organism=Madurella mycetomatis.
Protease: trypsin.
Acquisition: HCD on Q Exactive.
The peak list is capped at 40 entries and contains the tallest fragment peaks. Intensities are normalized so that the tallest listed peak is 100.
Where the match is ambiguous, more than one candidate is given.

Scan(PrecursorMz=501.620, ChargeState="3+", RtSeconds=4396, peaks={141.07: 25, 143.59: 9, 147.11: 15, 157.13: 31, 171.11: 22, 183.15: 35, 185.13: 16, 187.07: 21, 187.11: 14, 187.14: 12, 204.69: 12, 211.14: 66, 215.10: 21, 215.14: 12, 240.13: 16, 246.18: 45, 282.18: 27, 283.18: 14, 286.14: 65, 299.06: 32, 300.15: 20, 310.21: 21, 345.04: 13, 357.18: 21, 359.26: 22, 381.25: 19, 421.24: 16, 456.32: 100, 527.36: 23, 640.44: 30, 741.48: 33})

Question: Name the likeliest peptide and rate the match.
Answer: ADVALYETLAPLVK, probability 99%

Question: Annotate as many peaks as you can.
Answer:
147.11 y1
157.13 int AL-CO
171.11 int VA
183.15 int PL-CO
185.13 int AL
187.07 b2
187.11 int DV-CO
187.14 int TL-CO
211.14 int PL
215.10 int DV
215.14 int TL
246.18 y2
282.18 int LAP
286.14 b3
310.21 int PLV
357.18 b4
359.26 y3
381.25 int APLV
456.32 y4
527.36 y5
640.44 y6
741.48 y7

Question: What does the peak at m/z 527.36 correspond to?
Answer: The ion y5 gives the peak at m/z 527.36; it corresponds to the last 5 residues (APLVK), charge 1+.

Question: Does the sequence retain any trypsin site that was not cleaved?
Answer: There are none.

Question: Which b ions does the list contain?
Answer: b2, b3 and b4.

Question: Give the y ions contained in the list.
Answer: y1, y2, y3, y4, y5, y6 and y7.